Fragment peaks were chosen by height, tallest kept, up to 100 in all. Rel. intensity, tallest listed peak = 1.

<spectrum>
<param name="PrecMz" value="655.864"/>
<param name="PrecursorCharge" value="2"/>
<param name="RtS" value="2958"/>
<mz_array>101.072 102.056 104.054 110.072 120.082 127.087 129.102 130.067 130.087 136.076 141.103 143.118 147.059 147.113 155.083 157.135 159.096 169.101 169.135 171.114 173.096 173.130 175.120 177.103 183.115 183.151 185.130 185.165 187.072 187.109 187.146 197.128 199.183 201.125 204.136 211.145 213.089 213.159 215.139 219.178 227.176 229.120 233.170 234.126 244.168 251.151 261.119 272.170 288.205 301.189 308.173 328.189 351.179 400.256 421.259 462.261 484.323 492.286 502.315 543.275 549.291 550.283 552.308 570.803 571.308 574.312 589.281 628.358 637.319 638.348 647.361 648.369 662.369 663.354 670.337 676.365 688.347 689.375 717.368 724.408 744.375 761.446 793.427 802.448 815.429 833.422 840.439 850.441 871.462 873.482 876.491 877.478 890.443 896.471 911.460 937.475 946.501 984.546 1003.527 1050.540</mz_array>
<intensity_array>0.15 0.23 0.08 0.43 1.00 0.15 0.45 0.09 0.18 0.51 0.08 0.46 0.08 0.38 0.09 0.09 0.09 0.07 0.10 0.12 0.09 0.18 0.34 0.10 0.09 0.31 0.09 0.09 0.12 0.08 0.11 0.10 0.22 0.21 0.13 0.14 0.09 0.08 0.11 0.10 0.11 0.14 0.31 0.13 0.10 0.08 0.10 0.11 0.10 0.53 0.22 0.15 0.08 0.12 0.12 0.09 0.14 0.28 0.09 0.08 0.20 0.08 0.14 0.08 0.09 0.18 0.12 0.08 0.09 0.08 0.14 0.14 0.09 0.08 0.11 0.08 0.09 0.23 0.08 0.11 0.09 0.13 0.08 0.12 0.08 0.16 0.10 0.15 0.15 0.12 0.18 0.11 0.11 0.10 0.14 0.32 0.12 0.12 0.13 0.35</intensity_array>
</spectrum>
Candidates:
#1 (cam)-IHLFDIDVPGK [90%]
Mods: carbamidomethylation on the N-terminus; Formula: C61H95N15O17; Theoretical neutral mass: 1309.7030 Da; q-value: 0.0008; Order not shown by the fragments: F4-D5, I6-D7
What each peak is:
y1: 147.113
y2: 204.136
y3: 301.189
y4: 400.256
y6: 628.358
y9: 1003.527
y10^2+: 570.803
b1: 171.114
b2: 308.173
b3: 421.259
b7: 911.460
y1-18: 129.102
y1-17: 130.087
y2-17: 187.109
a1: 143.118
int(IDV): 328.189
imm. H: 110.072
imm. F: 120.082
y10^2+ iso1: 571.308

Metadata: Sample origin: Homo sapiens. Pediatric focal segmental glomerulosclerosis patients were compared by steroid response to find proteins and pathways linked to steroid resistance. Formalin-fixed paraffin-embedded renal biopsies from steroid-sensitive and steroid-resistant patients were profiled by label-free LC-MS/MS proteomics. Sample conditions: material: kidney biopsy, formalin-fixed paraffin-embedded; clinical group: focal segmental glomerulosclerosis (children). Peptides were generated by digestion with trypsin. Run on Q Exactive HF, fragmented with HCD.